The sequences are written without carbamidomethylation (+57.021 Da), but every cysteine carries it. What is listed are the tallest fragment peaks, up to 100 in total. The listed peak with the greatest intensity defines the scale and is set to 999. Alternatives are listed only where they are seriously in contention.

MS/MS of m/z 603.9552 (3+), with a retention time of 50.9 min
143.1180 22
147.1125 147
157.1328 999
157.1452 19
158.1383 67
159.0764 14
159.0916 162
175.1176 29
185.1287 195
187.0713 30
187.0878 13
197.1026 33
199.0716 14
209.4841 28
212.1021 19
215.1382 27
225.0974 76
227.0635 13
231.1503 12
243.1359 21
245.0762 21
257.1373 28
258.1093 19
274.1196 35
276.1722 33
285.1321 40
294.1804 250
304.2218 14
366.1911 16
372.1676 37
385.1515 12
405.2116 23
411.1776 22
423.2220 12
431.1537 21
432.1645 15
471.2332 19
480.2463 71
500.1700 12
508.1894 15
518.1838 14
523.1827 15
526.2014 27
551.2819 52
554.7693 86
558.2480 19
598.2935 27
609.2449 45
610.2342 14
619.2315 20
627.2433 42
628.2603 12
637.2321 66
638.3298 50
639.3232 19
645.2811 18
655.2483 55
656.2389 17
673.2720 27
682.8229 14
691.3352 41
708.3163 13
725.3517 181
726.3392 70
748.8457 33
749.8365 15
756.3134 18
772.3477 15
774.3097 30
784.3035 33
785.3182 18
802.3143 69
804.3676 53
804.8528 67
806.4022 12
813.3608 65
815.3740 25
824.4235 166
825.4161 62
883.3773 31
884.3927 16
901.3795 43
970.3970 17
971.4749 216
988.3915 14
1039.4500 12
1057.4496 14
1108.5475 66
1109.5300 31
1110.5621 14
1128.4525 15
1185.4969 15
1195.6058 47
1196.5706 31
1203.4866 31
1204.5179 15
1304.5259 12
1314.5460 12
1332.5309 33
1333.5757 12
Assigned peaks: 147.1125 (y1) | 157.1328 (a2) | 158.1383 (a2 13C) | 159.0764 (SA internal) | 159.0916 (imm W) | 185.1287 (b2) | 187.0713 (GE internal) | 197.1026 (SH-CO internal) | 215.1382 (IE-CO internal) | 225.0974 (SH internal) | 243.1359 (IE internal) | 245.0762 (ED internal) | 258.1093 (AGE internal) | 274.1196 (WS internal) | 276.1722 (y2-H2O) | 294.1804 (y2) | 372.1676 (SHF internal) | 405.2116 (y3-H2O) | 411.1776 (b7-H2O++) | 423.2220 (y3) | 431.1537 (EDW internal) | 471.2332 (SHFV internal) | 480.2463 (y4) | 526.2014 (DWSH internal) | 551.2819 (y5) | 554.7693 (y10++) | 558.2480 (WSHF internal) | 598.2935 (y11++) | 682.8229 (y12-NH3++) | 691.3352 (y12++) | 708.3163 (y7-NH3) | 725.3517 (y7) | 748.8457 (y13++) | 749.8365 (b14-H2O++) | 804.3676 (y14-H2O++) | 804.8528 (y14-NH3++) | 806.4022 (y8-H2O) | 813.3608 (y14++) | 824.4235 (y8) | 971.4749 (y9) | 1108.5475 (y10)
Best match: AIEDWSHFVSSAGEFK (99%)
Modified residues: none
Molecular formula: C83H116N20O26
Theoretical neutral mass: 1808.8370 Da
Precursor mass error: +3.8 ppm
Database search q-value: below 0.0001
Measured neutral mass: 1808.844 Da
Order not shown by the fragments: A1-I2

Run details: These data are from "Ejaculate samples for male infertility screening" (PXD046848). The analysed material came from Homo sapiens. Sample conditions: material: spermatozoa; clinical group: healthy normozoospermic fertile. The digesting enzyme was trypsin. Instrument: Q Exactive HF.